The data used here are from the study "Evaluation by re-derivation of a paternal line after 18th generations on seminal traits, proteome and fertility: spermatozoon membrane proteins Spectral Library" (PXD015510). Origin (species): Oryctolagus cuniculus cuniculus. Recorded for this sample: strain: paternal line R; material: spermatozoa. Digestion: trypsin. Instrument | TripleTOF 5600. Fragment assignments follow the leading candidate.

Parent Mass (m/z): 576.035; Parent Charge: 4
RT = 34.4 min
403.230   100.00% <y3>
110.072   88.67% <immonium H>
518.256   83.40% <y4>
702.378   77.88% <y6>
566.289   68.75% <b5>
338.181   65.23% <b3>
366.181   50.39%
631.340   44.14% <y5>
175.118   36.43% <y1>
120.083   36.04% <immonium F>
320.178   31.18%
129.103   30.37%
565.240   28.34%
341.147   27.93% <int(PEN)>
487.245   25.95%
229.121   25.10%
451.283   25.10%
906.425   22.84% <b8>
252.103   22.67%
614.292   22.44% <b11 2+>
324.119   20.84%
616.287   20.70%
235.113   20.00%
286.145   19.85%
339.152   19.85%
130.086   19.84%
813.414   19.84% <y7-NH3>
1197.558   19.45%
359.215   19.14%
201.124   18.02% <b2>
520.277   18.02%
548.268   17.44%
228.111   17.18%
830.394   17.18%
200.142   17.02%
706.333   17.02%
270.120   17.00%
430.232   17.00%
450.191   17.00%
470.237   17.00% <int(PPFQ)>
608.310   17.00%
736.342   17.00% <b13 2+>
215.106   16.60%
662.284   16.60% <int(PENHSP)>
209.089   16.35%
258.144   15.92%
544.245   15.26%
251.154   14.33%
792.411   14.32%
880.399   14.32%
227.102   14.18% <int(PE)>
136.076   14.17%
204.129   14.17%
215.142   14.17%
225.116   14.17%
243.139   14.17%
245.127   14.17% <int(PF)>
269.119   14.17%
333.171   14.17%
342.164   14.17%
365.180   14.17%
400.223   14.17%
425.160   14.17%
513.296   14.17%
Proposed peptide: SLHLDPENHSPPFQAIDVER
Probability: 99%
Modifications: none
Formula: C101H153N29O33
Monoisotopic mass: 2300.1186 Da
Intensity explained: 48%
Backbone bonds with an ion: 11 of 19
Source protein: EGF-like domain-containing protein (G1T0H5)
Protein positions: 496-515
Order not shown by the fragments: S1-L2, L4-D5, P6-N8, H9-P11, P12-F13, V18-E19